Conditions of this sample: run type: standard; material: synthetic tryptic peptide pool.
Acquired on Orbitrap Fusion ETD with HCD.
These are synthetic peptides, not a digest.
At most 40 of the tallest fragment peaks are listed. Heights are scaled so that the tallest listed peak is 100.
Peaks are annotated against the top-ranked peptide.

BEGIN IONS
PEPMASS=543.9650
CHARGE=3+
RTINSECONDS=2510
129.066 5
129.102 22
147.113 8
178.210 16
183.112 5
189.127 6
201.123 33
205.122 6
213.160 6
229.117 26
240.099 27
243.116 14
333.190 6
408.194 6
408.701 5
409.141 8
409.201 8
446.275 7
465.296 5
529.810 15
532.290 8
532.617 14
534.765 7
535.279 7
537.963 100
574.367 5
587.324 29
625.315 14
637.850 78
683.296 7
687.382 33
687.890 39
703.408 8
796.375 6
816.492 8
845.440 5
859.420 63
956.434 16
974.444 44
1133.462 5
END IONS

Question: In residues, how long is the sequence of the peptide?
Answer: Its length is 14 residues.

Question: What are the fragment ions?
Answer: 537.963: prec-H2O^3+, 637.850: y11^2+, 687.890: y12^2+ 13C, 201.123: internal-VT, 687.382: y12^2+, 587.324: y10^2+, 240.099: b2-NH3, 529.810: y9^2+, 703.408: y6, 816.492: y7, 446.275: y4, 683.296: b6-H2O, 796.375: b7-H2O, 333.190: y3, 183.112: internal-VT-H2O, 574.367: y5, 465.296: y8^2+

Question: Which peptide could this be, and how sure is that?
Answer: QQVTDELLEKIASR
Match probability: 0.99
Not ruled out: none close

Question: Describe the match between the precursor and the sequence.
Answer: Calculation gives m/z 543.9651, hence an error of -0.1 ppm.

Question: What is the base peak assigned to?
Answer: The signal at m/z 537.963 is annotated prec-H2O^3+: the whole peptide after loss of water.

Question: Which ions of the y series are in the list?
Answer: y3, y4, y5, y6, y7, y8, y9, y10, y11 and y12.

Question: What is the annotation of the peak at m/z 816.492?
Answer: The annotation at m/z 816.492 is y7, which stands for the last 7 residues (LEKIASR), charge 1+.